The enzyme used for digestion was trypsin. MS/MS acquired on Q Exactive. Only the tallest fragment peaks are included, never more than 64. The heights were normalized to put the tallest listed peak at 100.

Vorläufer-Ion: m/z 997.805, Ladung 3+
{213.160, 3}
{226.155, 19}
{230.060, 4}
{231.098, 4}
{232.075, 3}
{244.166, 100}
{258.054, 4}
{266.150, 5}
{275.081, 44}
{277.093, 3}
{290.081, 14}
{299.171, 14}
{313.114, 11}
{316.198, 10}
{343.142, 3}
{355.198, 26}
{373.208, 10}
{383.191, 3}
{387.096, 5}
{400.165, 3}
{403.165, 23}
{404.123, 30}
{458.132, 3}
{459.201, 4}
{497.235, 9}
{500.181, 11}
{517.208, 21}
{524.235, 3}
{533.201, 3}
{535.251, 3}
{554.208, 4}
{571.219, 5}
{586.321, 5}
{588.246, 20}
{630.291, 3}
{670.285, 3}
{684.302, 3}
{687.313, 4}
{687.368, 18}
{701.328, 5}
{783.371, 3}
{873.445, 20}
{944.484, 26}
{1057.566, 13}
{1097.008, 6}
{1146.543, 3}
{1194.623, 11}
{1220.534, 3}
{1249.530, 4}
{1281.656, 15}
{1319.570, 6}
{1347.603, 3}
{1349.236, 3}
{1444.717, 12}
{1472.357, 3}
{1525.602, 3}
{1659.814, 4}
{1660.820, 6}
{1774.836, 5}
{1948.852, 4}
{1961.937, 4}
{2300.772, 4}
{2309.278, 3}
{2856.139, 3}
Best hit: AINC(+57.02)ELVAC(+57.02)SVDSQYSHLAWTNVEPK
Assignment confidence: firm
Not ruled out: none
Modified residues: carbamidomethylation on C4 and carbamidomethylation on C9; Cleavages seen: 16 of 25; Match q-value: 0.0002; Residues whose order the peaks leave open: A1-N3, V7-V11, S13-Q14, N22-V23, P25-K26
What each peak is: y2 at 244.166, y3 at 373.208, y5 at 586.321, y6 at 687.368, y7 at 873.445, y8 at 944.484, y9 at 1057.566, y10 at 1194.623, y11 at 1281.656, y12 at 1444.717, y14 at 1659.814, y15 at 1774.836, b3 at 299.171, b4 at 459.201, b5 at 588.246, b6 at 701.328, y2-H2O at 226.155, y3-H2O at 355.198, b5-NH3 at 571.219, b6-NH3 at 684.302, b7-NH3 at 783.371, int LV at 213.160, int AC(+57.02) at 232.075, int NC(+57.02) at 275.081, int C(+57.02)E at 290.081, int C(+57.02)EL at 403.165, int NC(+57.02)E at 404.123, int INC(+57.02)E at 517.208, y14+i at 1660.820